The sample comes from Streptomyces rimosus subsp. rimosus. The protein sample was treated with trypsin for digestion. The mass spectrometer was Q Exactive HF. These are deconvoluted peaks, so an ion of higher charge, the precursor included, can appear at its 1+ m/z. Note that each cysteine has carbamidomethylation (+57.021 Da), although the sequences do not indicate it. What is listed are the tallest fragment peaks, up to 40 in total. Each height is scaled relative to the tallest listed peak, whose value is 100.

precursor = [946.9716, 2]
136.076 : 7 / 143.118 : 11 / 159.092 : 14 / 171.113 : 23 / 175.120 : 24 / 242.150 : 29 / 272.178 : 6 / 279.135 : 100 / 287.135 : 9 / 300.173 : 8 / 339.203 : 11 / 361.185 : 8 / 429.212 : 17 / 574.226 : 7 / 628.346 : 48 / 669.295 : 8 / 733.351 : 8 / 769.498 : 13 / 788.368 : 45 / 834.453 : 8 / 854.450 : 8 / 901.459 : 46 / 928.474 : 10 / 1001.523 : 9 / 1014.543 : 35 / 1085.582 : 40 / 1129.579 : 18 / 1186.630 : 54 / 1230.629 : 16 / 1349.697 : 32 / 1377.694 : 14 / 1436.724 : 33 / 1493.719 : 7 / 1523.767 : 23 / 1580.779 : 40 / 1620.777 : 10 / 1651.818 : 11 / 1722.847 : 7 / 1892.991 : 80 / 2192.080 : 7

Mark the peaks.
{"175.120": "y1 +R", "361.185": "y3 +GE", "628.346": "y6 +GPL", "788.368": "y7 +C", "901.459": "y8 +L", "1014.543": "y9 +L", "1085.582": "y10 +A", "1186.630": "y11 +T", "1349.697": "y12 +Y", "1436.724": "y13 +S", "1523.767": "y14 +S", "1580.779": "y15 +G", "1651.818": "y16 +A", "1722.847": "y17 +A", "171.113": "b2 +AV", "242.150": "b3 +A", "287.135": "y2-17", "143.118": "a2", "136.076": "immonium Y"}

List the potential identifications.
AVAAGSSYTALLCGPLGER (strong)

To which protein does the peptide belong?
ADP-heptose--LPS heptosyltransferase 2 (rfaF, A0ABY3YXF3), residues 27 to 45.

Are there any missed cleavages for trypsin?
No, none.

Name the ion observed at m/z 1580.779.
The ion observed at m/z 1580.779 is y15. It represents the last 15 residues (GSSYTALLCGPLGER), charge 1+.